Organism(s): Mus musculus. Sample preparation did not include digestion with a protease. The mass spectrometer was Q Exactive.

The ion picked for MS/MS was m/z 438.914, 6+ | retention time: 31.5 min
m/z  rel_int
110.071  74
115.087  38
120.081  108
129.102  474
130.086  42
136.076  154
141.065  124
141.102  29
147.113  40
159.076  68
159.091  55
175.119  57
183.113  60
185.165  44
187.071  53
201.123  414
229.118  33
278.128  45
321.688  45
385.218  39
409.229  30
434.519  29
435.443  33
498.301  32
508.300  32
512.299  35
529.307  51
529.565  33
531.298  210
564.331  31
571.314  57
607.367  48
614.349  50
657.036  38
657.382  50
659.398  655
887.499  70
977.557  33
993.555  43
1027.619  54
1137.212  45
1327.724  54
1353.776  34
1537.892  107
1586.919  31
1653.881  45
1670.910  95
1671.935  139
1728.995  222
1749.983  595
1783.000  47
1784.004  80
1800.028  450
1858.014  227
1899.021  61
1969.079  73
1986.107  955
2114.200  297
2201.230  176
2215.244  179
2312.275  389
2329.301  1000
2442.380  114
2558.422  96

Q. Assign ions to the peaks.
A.
129.102	y1-H2O
130.086	y1-NH3
147.113	y1
159.076	a2
159.091	W immonium
187.071	b2
201.123	internal-DI-CO
229.118	internal-DI
321.688	y5-NH3 2+
508.300	y8 2+
659.398	y5
887.499	y7
993.555	y16 2+
1728.995	y14
1783.000	y15-NH3
1784.004	y15-NH3 isotope
1800.028	y15
1969.079	y16-NH3
1986.107	y16
2114.200	y17
2215.244	y18
2312.275	y19-NH3
2329.301	y19
2442.380	y20

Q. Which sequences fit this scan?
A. ADINTKWAATRWAKKIDARERK
Reliability: 99%

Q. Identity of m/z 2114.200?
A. m/z 2114.200 is y17: the last 17 residues (KWAATRWAKKIDARERK), charge 1+.

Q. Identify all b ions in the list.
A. b2.

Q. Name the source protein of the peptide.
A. Large ribosomal subunit protein eL14 (Rpl14, Q9CR57), residues 80 to 101 (other genes whose proteins hold it: 1).

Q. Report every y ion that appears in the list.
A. y1, y5, y7, y8, y14, y15, y16, y17, y18, y19 and y20.